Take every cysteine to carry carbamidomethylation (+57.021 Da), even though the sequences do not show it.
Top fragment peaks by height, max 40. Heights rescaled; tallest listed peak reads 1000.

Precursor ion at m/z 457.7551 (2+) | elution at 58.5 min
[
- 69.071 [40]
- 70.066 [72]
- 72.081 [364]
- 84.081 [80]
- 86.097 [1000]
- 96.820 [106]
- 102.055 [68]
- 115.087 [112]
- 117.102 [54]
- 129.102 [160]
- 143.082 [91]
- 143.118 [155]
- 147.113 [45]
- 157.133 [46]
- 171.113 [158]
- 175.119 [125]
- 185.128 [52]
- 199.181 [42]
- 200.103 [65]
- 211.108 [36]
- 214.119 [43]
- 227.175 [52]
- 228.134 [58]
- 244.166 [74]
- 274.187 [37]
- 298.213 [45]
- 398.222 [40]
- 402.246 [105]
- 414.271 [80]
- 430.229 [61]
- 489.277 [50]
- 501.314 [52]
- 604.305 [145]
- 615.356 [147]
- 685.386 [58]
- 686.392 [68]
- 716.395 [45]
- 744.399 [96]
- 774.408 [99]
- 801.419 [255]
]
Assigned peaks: 72.081 -> immonium V | 86.097 -> immonium L/I | 102.055 -> immonium E | 143.118 -> a2 | 171.113 -> b2 | 175.119 -> y1 | 214.119 -> internal NV | 228.134 -> internal VQ | 274.187 -> y2 | 402.246 -> y3 | 501.314 -> y4 | 615.356 -> y5 | 744.399 -> y6 | 801.419 -> y7
Assignment: IGENVQVR
Confidence: secure, 99%
Other possibilities: none found
Molecular formula: C38H67N13O13
Calculated monoisotopic mass: 913.4981 Da
Error: -2.7 ppm
Observed mass: 913.496 Da
Order not shown by the fragments: none

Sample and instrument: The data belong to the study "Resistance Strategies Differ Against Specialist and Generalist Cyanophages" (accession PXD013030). The sample: organism: Synechococcus; treatment: cyanophage infection. The protease here was trypsin. Instrument = Q Exactive; fragmentation = HCD.